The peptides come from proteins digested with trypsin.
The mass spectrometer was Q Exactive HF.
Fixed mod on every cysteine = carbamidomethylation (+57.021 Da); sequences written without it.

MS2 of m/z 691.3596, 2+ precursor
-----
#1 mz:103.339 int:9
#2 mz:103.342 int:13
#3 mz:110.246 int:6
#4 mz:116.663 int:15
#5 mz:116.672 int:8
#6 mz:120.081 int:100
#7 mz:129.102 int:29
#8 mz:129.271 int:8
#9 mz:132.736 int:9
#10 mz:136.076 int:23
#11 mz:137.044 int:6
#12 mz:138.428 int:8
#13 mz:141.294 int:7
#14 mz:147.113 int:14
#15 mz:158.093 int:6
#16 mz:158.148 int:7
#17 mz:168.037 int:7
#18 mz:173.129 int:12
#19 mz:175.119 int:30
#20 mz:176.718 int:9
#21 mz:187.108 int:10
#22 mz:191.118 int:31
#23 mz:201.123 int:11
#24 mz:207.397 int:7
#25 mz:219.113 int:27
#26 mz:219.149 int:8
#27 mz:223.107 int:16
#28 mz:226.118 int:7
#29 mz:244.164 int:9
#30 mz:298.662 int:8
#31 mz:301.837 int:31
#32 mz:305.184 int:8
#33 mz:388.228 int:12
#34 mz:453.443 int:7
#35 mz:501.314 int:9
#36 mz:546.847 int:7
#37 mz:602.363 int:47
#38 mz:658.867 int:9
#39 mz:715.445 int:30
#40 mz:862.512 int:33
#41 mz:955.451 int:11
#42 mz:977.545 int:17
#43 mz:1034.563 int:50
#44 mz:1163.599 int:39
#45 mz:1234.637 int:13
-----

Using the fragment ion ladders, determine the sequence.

The precursor sits at m/z 691.3596 with charge 2+, so the neutral mass is 1380.705 Da.

The y ladder begins at 19.018 (water plus a proton) and is read from the C-terminus:
y1 175.119: +156.101 = R
y? 388.228: +213.109 = a gap that may be G + R, or N + V (this step gives no order)
y? 501.314: +113.086 = L/I
y? 602.363: +101.049 = T
y? 715.445: +113.082 = L/I
y? 862.512: +147.067 = F
y? 977.545: +115.033 = D
y? 1034.563: +57.018 = G
y? 1163.599: +129.036 = E
y? 1234.637: +71.038 = A
MH+ exceeds the last y ion by 147.07, corresponding to F

Sequence with mass gaps: FAEGDFLTL<213.109>R. L is written for L/I.

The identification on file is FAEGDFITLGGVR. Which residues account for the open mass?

GGV accounts for the 213.109 gap (calc. 213.111).
The whole peptide comes to 1380.704 Da, against 1380.705 measured.

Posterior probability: 99%
Assigned peaks:
120.081 → F immonium
158.093 → y1-NH3+
175.119 → y1+
191.118 → a2+
219.113 → b2+
388.228 → y4+
501.314 → y5+
602.363 → y6+
715.445 → y7+
862.512 → y8+
977.545 → y9+
1034.563 → y10+
1163.599 → y11+
1234.637 → y12+